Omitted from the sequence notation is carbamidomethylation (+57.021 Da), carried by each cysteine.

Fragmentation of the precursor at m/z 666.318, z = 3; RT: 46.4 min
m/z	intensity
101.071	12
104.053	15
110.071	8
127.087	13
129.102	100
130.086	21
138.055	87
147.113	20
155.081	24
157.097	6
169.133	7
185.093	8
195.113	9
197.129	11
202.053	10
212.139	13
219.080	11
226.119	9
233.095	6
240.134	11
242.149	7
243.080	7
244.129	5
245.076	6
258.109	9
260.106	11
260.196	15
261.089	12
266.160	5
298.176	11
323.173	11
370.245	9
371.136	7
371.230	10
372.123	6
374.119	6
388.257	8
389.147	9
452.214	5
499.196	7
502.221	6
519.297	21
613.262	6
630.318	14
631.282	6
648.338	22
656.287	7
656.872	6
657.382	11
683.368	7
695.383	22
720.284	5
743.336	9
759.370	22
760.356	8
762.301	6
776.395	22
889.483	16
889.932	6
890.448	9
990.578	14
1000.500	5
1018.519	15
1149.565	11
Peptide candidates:
#1 AM[Oxidation]KDEEKMEIQEMQLK (50%)
#2 AM[Oxidation]KDEEKMELQEMQLK (50%)
The sequence fits with Ile and with Leu.
Interpreted peaks for the first candidate: 101.071 = Imm-Q, 104.053 = Imm-M, 129.102 = y1-H2O, 130.086 = y1-NH3, 147.113 = y1, 155.081 = b2-CH4SO, 219.080 = b2, 260.196 = y2, 370.245 = y3-H2O, 371.136 = int QEM-H2O, 371.230 = y3-NH3, 374.119 = int DEE, 388.257 = y3, 389.147 = int QEM, 519.297 = y4, 630.318 = y5-H2O, 648.338 = y5, 656.287 = b6-CH4SO, 720.284 = b6, 759.370 = y6-NH3, 776.395 = y6, 889.483 = y7, 889.932 = y14(2+), 1000.500 = y8-H2O, 1018.519 = y8, 1149.565 = y9
Likely co-fragmented peptide: SPLLAGGSPPQPVVPAHKDK (3+, m/z 665.71): 185.093 = b2, 298.176 = b3, 683.368 = b8, 695.383 = y6, 990.578 = y9

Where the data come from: The origin of the sample is Homo sapiens. Sample details: material: fibroblast cells; treatment: interleukin 1-beta; extract: nuclear protein fraction; method: data-dependent LC-MS/MS, Q Exactive, label-free. The digest was prepared with trypsin. Fragmentation technique: HCD.